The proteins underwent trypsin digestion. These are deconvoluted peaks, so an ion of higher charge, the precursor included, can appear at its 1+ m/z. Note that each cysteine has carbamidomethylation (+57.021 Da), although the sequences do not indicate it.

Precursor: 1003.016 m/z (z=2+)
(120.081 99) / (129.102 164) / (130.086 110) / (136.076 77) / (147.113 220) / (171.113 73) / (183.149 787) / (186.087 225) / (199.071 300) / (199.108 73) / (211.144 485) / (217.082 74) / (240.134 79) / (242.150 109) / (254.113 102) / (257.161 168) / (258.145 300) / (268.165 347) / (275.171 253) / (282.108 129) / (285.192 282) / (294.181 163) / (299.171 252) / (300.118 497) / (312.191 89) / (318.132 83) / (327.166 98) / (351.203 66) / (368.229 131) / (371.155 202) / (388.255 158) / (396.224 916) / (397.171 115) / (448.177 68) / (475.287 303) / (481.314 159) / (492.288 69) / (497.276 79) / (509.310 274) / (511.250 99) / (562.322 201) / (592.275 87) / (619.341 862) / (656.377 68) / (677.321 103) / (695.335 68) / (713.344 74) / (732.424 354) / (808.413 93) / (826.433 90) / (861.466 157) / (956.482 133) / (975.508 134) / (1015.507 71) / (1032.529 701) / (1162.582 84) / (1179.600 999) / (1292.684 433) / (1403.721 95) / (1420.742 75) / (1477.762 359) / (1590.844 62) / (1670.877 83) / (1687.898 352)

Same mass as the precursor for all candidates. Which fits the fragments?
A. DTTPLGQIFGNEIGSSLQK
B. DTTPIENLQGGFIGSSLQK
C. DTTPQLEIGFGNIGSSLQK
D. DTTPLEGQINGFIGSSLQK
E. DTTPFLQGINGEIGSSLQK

DTTPLGQIFGNEIGSSLQK (A). Count the b and y ions that match: 20 for A, 13 for B, 11 for C, 12 for D and 13 for E.

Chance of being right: 99%
Assignments:
* 1179.600 = y11
* 396.224 = internal PLGQ
* 619.341 = y6
* 183.149 = internal PL-28
* 1032.529 = y10
* 300.118 = b3-18
* 211.144 = internal PL
* 1292.684 = y12
* 1477.762 = y14
* 732.424 = y7
* 1687.898 = y16
* 268.165 = internal PLG
* 475.287 = y4
* 258.145 = y2-17
* 199.071 = b2-18
* 509.310 = internal PLGQI
* 275.171 = y2
* 299.171 = internal LGQ
* 186.087 = internal GQ
* 147.113 = y1
* 562.322 = y5
* 257.161 = y2-18
* 129.102 = y1-18
* 294.181 = internal TPL-18
* 388.255 = y3
* 861.466 = y8
* 975.508 = y9
* 397.171 = b4-18
* 130.086 = y1-17
* 242.150 = internal QI
* 120.081 = immonium F
* 1403.721 = y13-17
* 808.413 = b8-18
* 826.433 = b8
* 312.191 = internal TPL
* 1162.582 = y11-17
* 1670.877 = y16-17
* 318.132 = b3
* 1420.742 = y13
* 217.082 = b2
* 713.344 = b7
* 199.108 = internal TP
* 171.113 = internal LG
* 1015.507 = y10-17
* 695.335 = b7-18
* 656.377 = internal PLGQIF
* 1590.844 = y15